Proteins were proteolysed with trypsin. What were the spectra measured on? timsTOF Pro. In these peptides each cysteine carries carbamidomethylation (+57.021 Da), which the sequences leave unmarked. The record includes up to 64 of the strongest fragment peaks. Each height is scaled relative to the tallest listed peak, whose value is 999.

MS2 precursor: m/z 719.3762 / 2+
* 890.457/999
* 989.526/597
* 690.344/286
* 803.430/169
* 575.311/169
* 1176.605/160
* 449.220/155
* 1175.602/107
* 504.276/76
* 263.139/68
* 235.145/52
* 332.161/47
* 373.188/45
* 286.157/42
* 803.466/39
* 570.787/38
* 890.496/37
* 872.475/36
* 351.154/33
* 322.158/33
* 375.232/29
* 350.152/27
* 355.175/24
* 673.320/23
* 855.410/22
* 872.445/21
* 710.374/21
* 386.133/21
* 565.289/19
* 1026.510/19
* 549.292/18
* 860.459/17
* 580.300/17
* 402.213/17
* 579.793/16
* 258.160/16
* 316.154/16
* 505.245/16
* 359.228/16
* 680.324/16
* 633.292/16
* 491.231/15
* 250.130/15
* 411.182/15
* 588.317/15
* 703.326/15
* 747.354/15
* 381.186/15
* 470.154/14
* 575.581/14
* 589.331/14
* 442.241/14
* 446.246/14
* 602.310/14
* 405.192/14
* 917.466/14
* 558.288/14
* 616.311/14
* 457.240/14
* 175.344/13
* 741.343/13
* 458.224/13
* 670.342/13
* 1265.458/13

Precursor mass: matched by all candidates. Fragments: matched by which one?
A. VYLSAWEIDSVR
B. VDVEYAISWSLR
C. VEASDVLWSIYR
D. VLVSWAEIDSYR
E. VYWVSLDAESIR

It is E, VYWVSLDAESIR.

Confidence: 99%
Fragment assignments: 375.232 y3, 504.276 y4, 575.311 y5, 690.344 y6, 803.430 y7, 402.213 y7^2, 890.457 y8, 989.526 y9, 1175.602 y10, 588.317 y10^2, 263.139 b2, 449.220 b3, 558.288 y5-NH3, 673.320 y6-NH3, 872.445 y8-H2O, 579.793 y10-NH3^2, 235.145 a2, 710.374 precursor-H2O^2, 258.160 internal WV-CO, 286.157 internal WV, 350.152 internal YW, 355.175 internal WVS-H2O, 373.188 internal WVS, 580.300 y10-NH3^2+i